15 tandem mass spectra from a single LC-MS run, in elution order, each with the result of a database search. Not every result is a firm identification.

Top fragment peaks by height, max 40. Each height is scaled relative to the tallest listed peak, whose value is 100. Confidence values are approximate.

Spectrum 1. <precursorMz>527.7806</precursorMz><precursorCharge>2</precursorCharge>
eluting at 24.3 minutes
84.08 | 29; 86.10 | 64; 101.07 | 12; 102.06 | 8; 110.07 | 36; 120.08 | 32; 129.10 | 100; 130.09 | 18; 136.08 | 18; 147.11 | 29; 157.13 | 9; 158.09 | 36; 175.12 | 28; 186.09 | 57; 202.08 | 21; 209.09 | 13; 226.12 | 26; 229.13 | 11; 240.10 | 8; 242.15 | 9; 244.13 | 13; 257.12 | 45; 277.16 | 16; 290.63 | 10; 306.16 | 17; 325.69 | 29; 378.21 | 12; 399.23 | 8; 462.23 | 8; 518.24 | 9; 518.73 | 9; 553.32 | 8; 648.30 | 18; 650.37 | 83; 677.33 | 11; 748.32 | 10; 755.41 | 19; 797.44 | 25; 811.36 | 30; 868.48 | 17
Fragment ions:
y1+ 175.12
y4+ 553.32
y4++ 277.16
y5+ 650.37
y5++ 325.69
y6+ 797.44
y6++ 399.23
y7+ 868.48
b2+ 186.09
b3+ 257.12
b3-NH3+ 240.10
a2+ 158.09
a3+ 229.13
QI internal 242.15
Imm-L/I 86.10
Imm-Q 101.07
Imm-H 110.07
Imm-F 120.08
Candidate: NAAFPHQIR isolated at M+1
Match confidence: secure
Theoretical neutral mass: 1052.5516 Da

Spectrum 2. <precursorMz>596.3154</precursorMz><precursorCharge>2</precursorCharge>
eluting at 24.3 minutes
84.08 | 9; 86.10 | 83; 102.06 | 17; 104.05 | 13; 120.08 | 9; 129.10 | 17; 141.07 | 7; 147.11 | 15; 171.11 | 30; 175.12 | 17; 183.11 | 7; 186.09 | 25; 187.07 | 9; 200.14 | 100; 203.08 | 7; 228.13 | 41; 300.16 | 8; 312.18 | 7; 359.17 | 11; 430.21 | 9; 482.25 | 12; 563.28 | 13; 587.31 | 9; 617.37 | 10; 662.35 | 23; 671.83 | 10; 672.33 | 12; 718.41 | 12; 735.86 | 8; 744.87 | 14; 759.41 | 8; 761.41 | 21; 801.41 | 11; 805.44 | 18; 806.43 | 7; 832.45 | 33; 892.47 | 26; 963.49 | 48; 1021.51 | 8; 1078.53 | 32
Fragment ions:
y1+ 147.11
y7+ 718.41
y8+ 805.44
y9+ 892.47
y10+ 1021.51
y11+ 1078.53
b2+ 171.11
b3+ 300.16
y1-H2O+ 129.10
precursor-H2O++ 587.31
Imm-K-NH3 84.08
Imm-L/I 86.10
Imm-E 102.06
Candidate: IGESSTANATLK
Match confidence: secure
Theoretical neutral mass: 1190.6143 Da
Error: +1.6 ppm
Peptide ends: one end was not made by the enzyme
Probable co-eluting peptide: NIMAVVNHHR [z=2] - y1+ 175.12, b2+ 228.13, y2+ 312.18, b3+ 359.17, b4+ 430.21, y4+ 563.28, y5+ 662.35, y6+ 761.41, y7+ 832.45, y8+ 963.49

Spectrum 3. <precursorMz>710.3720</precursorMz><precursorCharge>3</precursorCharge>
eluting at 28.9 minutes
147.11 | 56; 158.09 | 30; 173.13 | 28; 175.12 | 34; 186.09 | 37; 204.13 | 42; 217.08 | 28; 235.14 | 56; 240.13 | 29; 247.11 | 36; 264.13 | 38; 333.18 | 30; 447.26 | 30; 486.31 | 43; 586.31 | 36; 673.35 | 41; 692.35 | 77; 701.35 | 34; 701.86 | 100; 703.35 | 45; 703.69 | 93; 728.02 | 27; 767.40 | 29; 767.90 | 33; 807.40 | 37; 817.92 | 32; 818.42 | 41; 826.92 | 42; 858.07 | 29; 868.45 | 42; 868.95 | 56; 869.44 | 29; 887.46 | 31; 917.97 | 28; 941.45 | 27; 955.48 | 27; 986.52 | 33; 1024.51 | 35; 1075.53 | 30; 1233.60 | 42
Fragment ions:
y1+ 147.11
y4+ 486.31
y8+ 986.52
y13++ 767.40
y14++ 817.92
y15++ 868.45
y16++ 917.97
b15++ 869.44
y4-NH3++ 235.14
a2+ 264.13
precursor-H2O+++ 703.35
precursor-NH3+++ 703.69
y13++ 13C 767.90
y14++ 13C 818.42
y15++ 13C 868.95
Candidate: QYVTTTTMTINEKEPNKK isolated at M+3
Match confidence: probable
Theoretical neutral mass: 2125.0725 Da

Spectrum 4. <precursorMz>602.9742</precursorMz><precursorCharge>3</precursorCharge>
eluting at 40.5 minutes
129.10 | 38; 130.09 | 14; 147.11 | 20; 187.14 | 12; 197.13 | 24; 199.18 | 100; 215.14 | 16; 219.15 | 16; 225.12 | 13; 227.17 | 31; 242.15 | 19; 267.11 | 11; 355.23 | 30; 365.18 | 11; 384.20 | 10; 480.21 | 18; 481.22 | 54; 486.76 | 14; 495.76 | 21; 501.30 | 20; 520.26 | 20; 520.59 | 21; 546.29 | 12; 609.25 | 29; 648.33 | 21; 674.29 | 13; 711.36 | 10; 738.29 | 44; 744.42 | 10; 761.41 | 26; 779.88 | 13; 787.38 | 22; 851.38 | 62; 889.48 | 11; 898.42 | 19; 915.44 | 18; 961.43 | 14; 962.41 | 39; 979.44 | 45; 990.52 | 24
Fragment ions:
y1+ 147.11
y5+ 501.30
y7+ 744.42
y12++ 711.36
y13++ 779.88
y13+++ 520.26
b3+ 384.20
y1-H2O+ 129.10
y1-NH3+ 130.09
y5-H2O++ 242.15
a2+ 219.15
y13+++ 13C 520.59
Candidate: VFHELQFC(cam)DKPVGTK isolated at M+2
Match confidence: probable
Theoretical neutral mass: 1803.8978 Da

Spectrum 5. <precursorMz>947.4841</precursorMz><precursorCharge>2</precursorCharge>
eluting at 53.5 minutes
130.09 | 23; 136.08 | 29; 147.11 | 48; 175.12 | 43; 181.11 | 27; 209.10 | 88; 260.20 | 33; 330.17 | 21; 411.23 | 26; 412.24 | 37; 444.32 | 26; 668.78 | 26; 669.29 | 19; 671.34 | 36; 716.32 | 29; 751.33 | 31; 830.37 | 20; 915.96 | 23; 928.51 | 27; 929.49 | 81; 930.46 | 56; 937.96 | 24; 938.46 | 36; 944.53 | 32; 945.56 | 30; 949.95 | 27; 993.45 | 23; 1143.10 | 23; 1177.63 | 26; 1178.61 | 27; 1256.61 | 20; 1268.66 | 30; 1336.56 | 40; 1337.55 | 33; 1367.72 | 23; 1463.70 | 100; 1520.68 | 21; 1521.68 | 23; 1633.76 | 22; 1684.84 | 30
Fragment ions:
y1+ 147.11
y2+ 260.20
y4+ 444.32
y10+ 1177.63
y15+ 1684.84
b2+ 209.10
b7+ 716.32
b8+ 830.37
b9+ 993.45
b12+ 1336.56
b12++ 668.78
b14+ 1520.68
b15+ 1633.76
y1-NH3+ 130.09
a2+ 181.11
precursor-H2O++ 937.96
precursor-NH3++ 938.46
Imm-Y 136.08
b14+ 13C 1521.68
Candidate: HAGYSTVNYNNDIALIK isolated at M+1
Match confidence: secure
Theoretical neutral mass: 1891.9428 Da

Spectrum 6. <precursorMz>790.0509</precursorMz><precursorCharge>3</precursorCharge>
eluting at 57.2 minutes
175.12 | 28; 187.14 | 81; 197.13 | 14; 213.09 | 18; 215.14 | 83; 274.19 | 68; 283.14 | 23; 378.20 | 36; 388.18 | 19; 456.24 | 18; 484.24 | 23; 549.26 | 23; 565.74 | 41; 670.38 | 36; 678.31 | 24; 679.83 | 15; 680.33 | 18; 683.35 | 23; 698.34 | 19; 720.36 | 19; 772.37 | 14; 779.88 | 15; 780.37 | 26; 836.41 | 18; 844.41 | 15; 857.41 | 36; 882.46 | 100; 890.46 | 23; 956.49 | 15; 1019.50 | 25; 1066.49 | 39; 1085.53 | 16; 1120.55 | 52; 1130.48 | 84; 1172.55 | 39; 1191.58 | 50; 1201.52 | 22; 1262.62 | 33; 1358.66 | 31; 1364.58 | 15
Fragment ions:
y1+ 175.12
y2+ 274.19
y6+ 720.36
y7+ 857.41
y8+ 956.49
y9+ 1085.53
y10+ 1172.55
y12+ 1358.66
y12++ 679.83
y14++ 779.88
y15++ 844.41
b2+ 215.14
b2-H2O+ 197.13
a2+ 187.14
y12++ 13C 680.33
Candidate: ITSETFETVSVSEVHTETDVR isolated at M+2
Match confidence: secure
Theoretical neutral mass: 2365.1285 Da

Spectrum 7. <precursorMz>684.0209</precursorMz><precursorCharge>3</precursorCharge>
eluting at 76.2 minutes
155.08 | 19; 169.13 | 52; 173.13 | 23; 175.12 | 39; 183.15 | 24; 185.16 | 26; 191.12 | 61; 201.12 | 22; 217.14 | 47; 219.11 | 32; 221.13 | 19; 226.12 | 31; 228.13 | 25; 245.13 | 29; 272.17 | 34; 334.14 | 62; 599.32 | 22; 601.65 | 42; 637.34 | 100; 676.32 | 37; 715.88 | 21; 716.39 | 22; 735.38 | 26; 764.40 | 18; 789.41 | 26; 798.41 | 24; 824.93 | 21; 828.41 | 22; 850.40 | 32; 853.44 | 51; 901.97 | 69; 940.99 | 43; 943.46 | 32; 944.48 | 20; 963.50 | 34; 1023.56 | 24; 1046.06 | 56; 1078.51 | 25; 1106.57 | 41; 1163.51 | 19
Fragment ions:
y1+ 175.12
y5+ 637.34
y9+ 1106.57
b5+ 599.32
b8+ 943.46
Candidate: YPLPQC(cam)LAPC(cam)IVPHIDR isolated at M+1
Match confidence: uncertain

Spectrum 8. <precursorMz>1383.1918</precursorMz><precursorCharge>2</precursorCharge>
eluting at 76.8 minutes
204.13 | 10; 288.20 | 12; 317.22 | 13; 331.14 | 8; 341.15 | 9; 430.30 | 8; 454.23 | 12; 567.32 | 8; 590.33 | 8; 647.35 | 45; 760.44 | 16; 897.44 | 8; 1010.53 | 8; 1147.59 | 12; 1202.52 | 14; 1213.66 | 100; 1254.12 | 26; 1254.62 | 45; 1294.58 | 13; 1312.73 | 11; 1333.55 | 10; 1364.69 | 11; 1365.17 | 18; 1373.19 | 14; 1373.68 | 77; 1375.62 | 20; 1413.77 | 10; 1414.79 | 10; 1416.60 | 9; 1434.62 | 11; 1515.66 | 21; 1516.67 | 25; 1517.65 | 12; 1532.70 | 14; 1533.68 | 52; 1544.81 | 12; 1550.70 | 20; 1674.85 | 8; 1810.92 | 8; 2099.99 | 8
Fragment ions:
y2+ 204.13
y3+ 317.22
y4+ 430.30
y5+ 590.33
y6+ 647.35
y7+ 760.44
y11+ 1213.66
y12+ 1312.73
y13+ 1413.77
y14+ 1544.81
y16+ 1810.92
y23++ 1254.12
b14+ 1550.70
b11-NH3+ 1202.52
b12-NH3+ 1333.55
b14-NH3+ 1533.68
b19-NH3+ 2099.99
precursor-H2O++ 1373.19
precursor-NH3++ 1373.68
IGC(cam) internal 331.14
PNE internal 341.15
PNEL internal 454.23
PNELI internal 567.32
y23++ 13C 1254.62
Candidate: QQPAANNQTHEMTVPNELIGC(cam)IIGK isolated at M+2
Match confidence: secure
Theoretical neutral mass: 2762.3480 Da

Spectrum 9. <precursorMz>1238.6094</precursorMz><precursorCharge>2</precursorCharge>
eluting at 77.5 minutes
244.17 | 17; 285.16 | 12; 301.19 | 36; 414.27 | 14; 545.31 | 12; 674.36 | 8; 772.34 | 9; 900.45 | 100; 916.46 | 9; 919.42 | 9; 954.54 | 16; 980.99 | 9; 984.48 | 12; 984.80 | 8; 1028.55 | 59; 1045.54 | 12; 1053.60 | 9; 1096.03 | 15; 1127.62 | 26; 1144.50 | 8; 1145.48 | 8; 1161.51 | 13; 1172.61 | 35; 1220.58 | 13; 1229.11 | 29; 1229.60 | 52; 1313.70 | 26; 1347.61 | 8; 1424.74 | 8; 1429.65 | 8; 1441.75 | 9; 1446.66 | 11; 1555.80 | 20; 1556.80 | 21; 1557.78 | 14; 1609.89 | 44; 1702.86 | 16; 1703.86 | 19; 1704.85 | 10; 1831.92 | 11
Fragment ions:
y2+ 244.17
y3+ 301.19
y4+ 414.27
y5+ 545.31
y6+ 674.36
y8+ 900.45
y9+ 1028.55
y10+ 1127.62
y11+ 1313.70
y12+ 1441.75
y13+ 1555.80
y14+ 1702.86
b3+ 285.16
b7+ 772.34
b8+ 919.42
b10+ 1161.51
b11+ 1347.61
b12+ 1446.66
y12-NH3+ 1424.74
b10-NH3+ 1144.50
b12-NH3+ 1429.65
y13+ 13C 1556.80
y14+ 13C 1703.86
Candidate: NGLTEEQFNQWVKPEEMLGPK isolated at M+2
Match confidence: secure
Theoretical neutral mass: 2473.1948 Da

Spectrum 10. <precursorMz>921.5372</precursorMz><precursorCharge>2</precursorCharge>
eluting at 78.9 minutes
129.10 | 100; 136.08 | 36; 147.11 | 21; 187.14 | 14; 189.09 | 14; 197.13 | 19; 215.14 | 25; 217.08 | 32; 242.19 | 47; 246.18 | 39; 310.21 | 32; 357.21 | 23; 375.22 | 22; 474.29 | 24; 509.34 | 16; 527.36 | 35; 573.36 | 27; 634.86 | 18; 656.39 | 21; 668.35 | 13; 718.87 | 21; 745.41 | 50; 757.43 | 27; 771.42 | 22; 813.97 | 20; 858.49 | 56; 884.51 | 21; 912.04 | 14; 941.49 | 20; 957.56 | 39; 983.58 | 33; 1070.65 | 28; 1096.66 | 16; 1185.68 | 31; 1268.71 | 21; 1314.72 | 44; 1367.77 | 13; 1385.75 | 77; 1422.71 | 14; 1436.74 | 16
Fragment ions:
y1+ 147.11
y2+ 246.18
y3+ 375.22
y4+ 474.29
y5+ 573.36
y7+ 745.41
y8+ 858.49
y9+ 957.56
y10+ 1070.65
y11+ 1185.68
y12+ 1314.72
y13+ 1385.75
y14++ 757.43
y15++ 813.97
b2+ 215.14
b5+ 527.36
b6+ 656.39
b7+ 771.42
b8+ 884.51
b9+ 983.58
b10+ 1096.66
b12+ 1268.71
b12++ 634.86
b13+ 1367.77
y1-H2O+ 129.10
y3-H2O+ 357.21
b2-H2O+ 197.13
b3-H2O+ 310.21
b5-H2O+ 509.34
a2+ 187.14
precursor-H2O++ 912.04
LK internal 242.19
Candidate: LTLKAEDLVLGDVVEVK isolated at M+1
Match confidence: secure
Theoretical neutral mass: 1840.0557 Da

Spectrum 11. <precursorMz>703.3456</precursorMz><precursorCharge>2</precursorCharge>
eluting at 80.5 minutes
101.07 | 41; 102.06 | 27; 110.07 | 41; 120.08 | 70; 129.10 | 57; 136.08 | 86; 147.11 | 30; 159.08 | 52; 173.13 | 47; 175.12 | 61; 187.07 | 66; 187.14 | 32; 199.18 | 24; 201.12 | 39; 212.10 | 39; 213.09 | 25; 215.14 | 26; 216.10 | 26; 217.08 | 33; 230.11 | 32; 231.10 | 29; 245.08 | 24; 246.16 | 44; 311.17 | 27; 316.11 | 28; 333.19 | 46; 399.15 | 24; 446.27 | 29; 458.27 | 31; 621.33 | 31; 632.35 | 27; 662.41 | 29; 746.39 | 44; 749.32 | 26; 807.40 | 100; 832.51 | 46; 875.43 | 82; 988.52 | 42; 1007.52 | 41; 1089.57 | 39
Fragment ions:
y1+ 175.12
y3+ 333.19
y4+ 446.27
y5+ 632.35
y6+ 746.39
y7+ 875.43
y8+ 988.52
y9+ 1089.57
b2+ 187.07
b3+ 316.11
b4-H2O+ 399.15
a2+ 159.08
Imm-E 102.06
Candidate: DAETLENWIASR isolated at M+1
Match confidence: secure
Theoretical neutral mass: 1403.6681 Da

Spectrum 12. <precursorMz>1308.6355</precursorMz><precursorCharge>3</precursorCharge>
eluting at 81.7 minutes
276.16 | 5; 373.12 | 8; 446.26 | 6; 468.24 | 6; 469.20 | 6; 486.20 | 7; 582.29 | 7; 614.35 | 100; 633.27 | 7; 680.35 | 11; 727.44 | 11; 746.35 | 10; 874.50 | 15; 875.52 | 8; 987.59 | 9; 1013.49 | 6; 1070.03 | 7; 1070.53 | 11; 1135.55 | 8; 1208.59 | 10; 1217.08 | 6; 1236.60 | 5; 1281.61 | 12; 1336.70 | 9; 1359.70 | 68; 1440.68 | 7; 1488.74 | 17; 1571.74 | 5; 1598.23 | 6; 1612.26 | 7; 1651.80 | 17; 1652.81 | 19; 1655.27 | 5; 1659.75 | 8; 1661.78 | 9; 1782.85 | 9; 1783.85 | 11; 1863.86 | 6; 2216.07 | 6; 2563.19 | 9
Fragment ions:
y2+ 276.16
y4+ 446.26
y6+ 614.35
y7+ 727.44
y8+ 874.50
y9+ 987.59
y12+ 1359.70
y12++ 680.35
y13+ 1488.74
y14+ 1651.80
b12+ 1208.59
b13+ 1336.70
b19++ 1013.49
b20++ 1070.03
b21++ 1135.55
b22++ 1217.08
b23++ 1281.61
y29-NH3++ 1652.81
b6-H2O+ 582.29
PC(cam)D internal 373.12
PAAVE internal 468.24
PC(cam)DIF internal 633.27
PC(cam)DIFI internal 746.35
b20++ 13C 1070.53
Candidate: LDNGSIVGFPHAKPYEGENLMYEPC(cam)DIFIPAAVEK isolated at M+3
Match confidence: probable
Theoretical neutral mass: 3919.8801 Da

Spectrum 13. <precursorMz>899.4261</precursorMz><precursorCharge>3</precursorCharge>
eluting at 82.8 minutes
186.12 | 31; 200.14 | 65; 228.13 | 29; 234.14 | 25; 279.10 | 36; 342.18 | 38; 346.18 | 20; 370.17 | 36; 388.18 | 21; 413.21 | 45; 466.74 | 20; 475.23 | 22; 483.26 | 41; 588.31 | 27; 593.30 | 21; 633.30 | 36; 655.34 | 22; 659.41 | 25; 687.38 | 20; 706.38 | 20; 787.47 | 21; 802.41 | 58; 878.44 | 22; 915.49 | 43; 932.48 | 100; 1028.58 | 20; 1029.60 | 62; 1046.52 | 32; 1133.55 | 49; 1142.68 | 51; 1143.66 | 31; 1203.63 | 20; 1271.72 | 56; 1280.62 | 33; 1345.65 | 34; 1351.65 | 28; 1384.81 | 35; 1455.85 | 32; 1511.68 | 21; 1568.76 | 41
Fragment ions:
y2+ 234.14
y5+ 593.30
y6+ 706.38
y8+ 932.48
y8++ 466.74
y9+ 1046.52
y10+ 1133.55
y11+ 1280.62
y12+ 1351.65
y13+ 1511.68
b4+ 388.18
b4-H2O+ 370.17
b5-H2O+ 483.26
NNL internal 342.18
Candidate: SAQTILDNNNLC(cam)AFSNPELDMISK isolated at M+1
Match confidence: outside chance
Close rivals: SAQTILDNN(deam)NLC(cam)AFSNPELDMISK - outside chance; SAQTILDN(deam)NNLC(cam)AFSNPELDMISK - outside chance; SAQTILDNNN(deam)LC(cam)AFSNPELDMISK - outside chance
Either deamidation, or the instrument picked a heavier isotope.

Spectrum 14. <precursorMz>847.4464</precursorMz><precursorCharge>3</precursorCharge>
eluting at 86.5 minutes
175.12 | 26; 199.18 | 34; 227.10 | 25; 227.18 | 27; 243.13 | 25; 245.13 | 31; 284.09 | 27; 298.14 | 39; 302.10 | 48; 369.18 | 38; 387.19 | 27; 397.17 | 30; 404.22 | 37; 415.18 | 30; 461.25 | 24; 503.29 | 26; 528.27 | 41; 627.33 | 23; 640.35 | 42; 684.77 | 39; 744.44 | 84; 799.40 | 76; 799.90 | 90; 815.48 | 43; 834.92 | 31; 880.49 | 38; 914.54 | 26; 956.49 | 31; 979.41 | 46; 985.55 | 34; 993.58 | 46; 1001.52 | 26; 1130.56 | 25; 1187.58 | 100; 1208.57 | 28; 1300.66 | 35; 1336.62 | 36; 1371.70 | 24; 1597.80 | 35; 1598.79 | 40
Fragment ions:
y1+ 175.12
y4+ 404.22
y5+ 503.29
y6+ 640.35
y9+ 1001.52
y10+ 1130.56
y11+ 1187.58
y12+ 1300.66
y13+ 1371.70
y15+ 1597.80
y15++ 799.40
y16++ 834.92
b3+ 302.10
b4+ 415.18
b5+ 528.27
b6+ 627.33
b3-H2O+ 284.09
b4-H2O+ 397.17
a4+ 387.19
IL-CO internal 199.18
PE internal 227.10
IL internal 227.18
LE internal 243.13
EAP internal 298.14
APEA internal 369.18
y15++ 13C 799.90
y15+ 13C 1598.79
Candidate: EGDILVLEAPEALGEDFVHVTAGR isolated at M+3
Match confidence: probable
Theoretical neutral mass: 2536.2809 Da

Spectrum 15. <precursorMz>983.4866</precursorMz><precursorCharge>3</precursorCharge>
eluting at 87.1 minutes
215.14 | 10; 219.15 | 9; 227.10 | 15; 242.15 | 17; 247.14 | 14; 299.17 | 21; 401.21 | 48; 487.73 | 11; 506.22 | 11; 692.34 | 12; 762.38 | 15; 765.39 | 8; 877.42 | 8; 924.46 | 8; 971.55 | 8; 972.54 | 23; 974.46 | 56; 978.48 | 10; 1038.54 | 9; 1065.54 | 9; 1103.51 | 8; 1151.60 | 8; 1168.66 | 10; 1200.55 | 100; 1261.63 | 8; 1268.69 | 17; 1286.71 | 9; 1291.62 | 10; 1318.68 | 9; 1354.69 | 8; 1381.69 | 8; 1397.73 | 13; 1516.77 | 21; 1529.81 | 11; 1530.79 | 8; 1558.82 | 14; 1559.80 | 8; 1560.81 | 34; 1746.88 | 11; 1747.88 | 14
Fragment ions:
y3+ 401.21
y6+ 762.38
y8+ 974.46
y8++ 487.73
y9+ 1103.51
y10+ 1200.55
b2+ 247.14
b13+ 1397.73
b14+ 1560.81
b15+ 1746.88
b17-NH3++ 978.48
a2+ 219.15
LT internal 215.14
PE internal 227.10
b15+ 13C 1747.88
Candidate: VFISLTGLHLDSNYWPEPDVFDPER isolated at M+2
Match confidence: probable
Theoretical neutral mass: 2945.4236 Da

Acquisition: In terms of species, the sample is from Nasonia vitripennis. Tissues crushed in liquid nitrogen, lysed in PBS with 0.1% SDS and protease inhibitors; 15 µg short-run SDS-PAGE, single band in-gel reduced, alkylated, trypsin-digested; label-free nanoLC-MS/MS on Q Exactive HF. The digestion used trypsin. Acquisition instrument: Q Exactive HF.